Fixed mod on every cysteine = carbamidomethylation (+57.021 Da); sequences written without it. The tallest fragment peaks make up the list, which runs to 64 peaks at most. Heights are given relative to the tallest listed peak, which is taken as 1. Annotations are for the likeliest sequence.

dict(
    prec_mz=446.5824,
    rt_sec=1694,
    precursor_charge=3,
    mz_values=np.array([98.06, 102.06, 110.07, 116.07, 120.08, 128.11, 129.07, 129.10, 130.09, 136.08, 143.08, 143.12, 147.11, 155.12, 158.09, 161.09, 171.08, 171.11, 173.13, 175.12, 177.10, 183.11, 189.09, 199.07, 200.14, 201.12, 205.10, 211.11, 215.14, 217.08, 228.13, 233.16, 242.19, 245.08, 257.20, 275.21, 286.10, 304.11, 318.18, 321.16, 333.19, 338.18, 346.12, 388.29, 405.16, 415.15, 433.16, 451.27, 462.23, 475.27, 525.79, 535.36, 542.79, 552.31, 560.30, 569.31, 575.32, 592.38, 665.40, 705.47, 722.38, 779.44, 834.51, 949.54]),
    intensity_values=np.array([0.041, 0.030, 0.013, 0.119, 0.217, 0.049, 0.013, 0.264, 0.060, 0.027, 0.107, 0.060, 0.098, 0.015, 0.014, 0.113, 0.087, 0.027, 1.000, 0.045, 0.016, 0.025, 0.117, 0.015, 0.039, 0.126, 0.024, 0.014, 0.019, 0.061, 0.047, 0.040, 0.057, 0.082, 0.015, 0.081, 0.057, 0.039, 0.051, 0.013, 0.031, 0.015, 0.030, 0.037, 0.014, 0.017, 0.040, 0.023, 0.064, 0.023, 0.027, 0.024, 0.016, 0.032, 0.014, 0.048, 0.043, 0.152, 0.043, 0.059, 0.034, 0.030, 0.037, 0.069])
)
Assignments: 147.11 is y1 +K; 275.21 is y2 +K; 388.29 is y3 +L; 535.36 is y4 +F; 592.38 is y5 +G; 705.47 is y6 +I; 834.51 is y7 +E; 949.54 is y8 +D; 475.27 is y8++; 525.79 is y9++ +T; 569.31 is y10++ +S; 201.12 is b2 +SL; 129.10 is y1-H2O; 130.09 is y1-NH3; 257.20 is y2-H2O; 560.30 is y10-H2O++; 183.11 is b2-H2O; 173.13 is a2; 143.12 is int IG-CO; 161.09 is int ST-CO; 171.08 is int ST-H2O; 171.11 is int IG; 177.10 is int GF-CO; 189.09 is int ST; 199.07 is int TD-H2O; 205.10 is int GF; 217.08 is int TD; 242.19 is int LK; 245.08 is int DE; 286.10 is int STD-H2O; 304.11 is int STD; 318.18 is int IGF; 346.12 is int TDE; 433.16 is int STDE; 102.06 is imm E; 120.08 is imm F
Ranked matches: {"SLSTDEIGFLKK": "high, 99%"}
Modifications: none; Formula: C60H100N14O20; Calculated monoisotopic mass: 1336.7238 Da; Matched intensity: 77%; Bond coverage: 10 of 11; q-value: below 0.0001
Likely also present: INLTIYR (2+, m/z 446.77): 175.12 is y1; 228.13 is b2; 338.18 is y2; 451.27 is y3; 552.31 is y4; 665.40 is y5; 779.44 is y6

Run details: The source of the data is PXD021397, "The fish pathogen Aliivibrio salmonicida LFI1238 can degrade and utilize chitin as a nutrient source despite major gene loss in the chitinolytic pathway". Biological source: Aliivibrio salmonicida LFI1238. Sample conditions: strain: LFI1238; medium: minimal medium with 1% beta-chitin as sole carbon source; time: mid-exponential phase. Protease for the digest: trypsin. Mass spectrometer: Q Exactive. Fragmentation method: HCD.